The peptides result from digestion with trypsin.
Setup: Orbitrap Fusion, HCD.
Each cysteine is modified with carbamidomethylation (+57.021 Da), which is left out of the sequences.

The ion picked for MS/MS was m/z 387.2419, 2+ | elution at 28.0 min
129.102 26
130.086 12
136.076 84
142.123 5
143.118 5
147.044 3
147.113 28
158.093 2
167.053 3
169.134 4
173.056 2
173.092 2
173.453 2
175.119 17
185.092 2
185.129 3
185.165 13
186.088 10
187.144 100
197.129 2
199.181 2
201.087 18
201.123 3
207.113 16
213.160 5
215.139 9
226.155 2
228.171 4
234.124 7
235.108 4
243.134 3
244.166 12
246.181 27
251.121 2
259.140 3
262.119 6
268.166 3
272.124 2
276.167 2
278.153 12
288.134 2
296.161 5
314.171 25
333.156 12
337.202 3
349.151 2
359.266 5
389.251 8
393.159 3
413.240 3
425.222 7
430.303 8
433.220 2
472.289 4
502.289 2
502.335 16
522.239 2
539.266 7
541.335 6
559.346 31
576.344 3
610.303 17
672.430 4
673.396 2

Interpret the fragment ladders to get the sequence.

The precursor, m/z 387.2419 with charge state 2+, has neutral mass 772.469 Da.

With water plus a proton (19.018) as the starting point, the y ladder from the C-terminus reads:
y1 147.113: +128.095 = K
y2 246.181: +99.068 = V
y3 359.266: +113.085 = L/I
y4 430.303: +71.037 = A
y5 559.346: +129.043 = E
y6 672.430: +113.084 = L/I
Whole peptide (MH+) minus the last y ion: 101.05 = T

The match is the peptide TIEAIVK. Its calculated mass is 772.469 Da. Note that the steps do not separate L from I.

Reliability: confident
Explained peaks: a2 = 187.144; y5 = 559.346; y1 = 147.113; y2 = 246.181; y1-H2O = 129.102; internal IEA = 314.171; y1-NH3 = 130.086; b2 = 215.139; y4 = 430.303; y5-H2O = 541.335; internal IEA-H2O = 296.161; y3 = 359.266; y6 = 672.430; y2-H2O = 228.171; internal EAIV = 413.240; b2-H2O = 197.129